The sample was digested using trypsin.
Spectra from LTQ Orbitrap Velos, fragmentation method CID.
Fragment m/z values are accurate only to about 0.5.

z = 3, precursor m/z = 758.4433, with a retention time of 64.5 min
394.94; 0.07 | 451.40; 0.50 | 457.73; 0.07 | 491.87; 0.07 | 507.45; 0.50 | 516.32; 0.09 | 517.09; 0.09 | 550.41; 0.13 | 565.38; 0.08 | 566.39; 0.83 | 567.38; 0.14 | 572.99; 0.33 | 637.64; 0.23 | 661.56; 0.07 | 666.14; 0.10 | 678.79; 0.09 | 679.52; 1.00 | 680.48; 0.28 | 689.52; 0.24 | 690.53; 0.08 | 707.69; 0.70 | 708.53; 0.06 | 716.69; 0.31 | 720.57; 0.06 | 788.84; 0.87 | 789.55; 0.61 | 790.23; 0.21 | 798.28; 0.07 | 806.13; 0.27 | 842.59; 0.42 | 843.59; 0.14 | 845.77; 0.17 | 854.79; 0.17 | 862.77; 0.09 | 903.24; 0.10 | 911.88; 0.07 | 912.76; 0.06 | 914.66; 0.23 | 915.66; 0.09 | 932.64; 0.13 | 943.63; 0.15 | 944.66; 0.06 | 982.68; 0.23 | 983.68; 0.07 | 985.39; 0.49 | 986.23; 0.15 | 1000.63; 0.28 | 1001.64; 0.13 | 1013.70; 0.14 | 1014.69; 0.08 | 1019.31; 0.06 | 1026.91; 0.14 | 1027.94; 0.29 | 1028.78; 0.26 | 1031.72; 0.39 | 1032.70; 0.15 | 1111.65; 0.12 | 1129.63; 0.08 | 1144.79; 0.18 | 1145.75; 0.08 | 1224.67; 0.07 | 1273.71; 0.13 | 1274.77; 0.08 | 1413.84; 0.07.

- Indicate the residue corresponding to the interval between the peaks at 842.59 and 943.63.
  Spacing 101.04 -> threonine (T), residue mass 101.05.

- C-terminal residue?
  It is lysine (K).

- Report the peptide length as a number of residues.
  Its length is 16 residues.

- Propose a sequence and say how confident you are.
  {"[+304.2054]-GLTIVGSVLEGTYLDK[+304.2054]": "99%"}

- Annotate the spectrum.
  394.94: b5(2+)
451.40: y1
507.45: b8-H2O(2+)
516.32: b8(2+)
565.38: y7(2+)
566.39: y2
567.38: y2 isotope
572.99: b9(2+)
637.64: b10(2+)
666.14: b11(2+)
679.52: y3
680.48: y3 isotope
689.52: b4
690.53: b4 isotope
707.69: b12-H2O(2+)
716.69: b12(2+)
798.28: b13(2+)
842.59: y4
843.59: y4 isotope
845.77: b14-H2O(2+) or b6
854.79: b14(2+)
903.24: b15-H2O(2+)
914.66: b7-H2O
915.66: b7-H2O isotope
932.64: b7
943.63: y5
944.66: y5 isotope
982.68: y6-H2O
1000.63: y6
1001.64: y6 isotope
1013.70: b8-H2O
1014.69: b8-H2O isotope
1031.72: b8
1032.70: b8 isotope
1111.65: y7-H2O
1129.63: y7
1144.79: b9
1145.75: b9 isotope
1224.67: y8-H2O
1273.71: b10
1274.77: b10 isotope
1413.84: b12-H2O

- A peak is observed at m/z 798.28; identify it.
  Ion b13(2+) is the peak at m/z 798.28: the first 13 residues (GLTIVGSVLEGTY), charge 2+.

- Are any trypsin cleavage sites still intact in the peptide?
  None.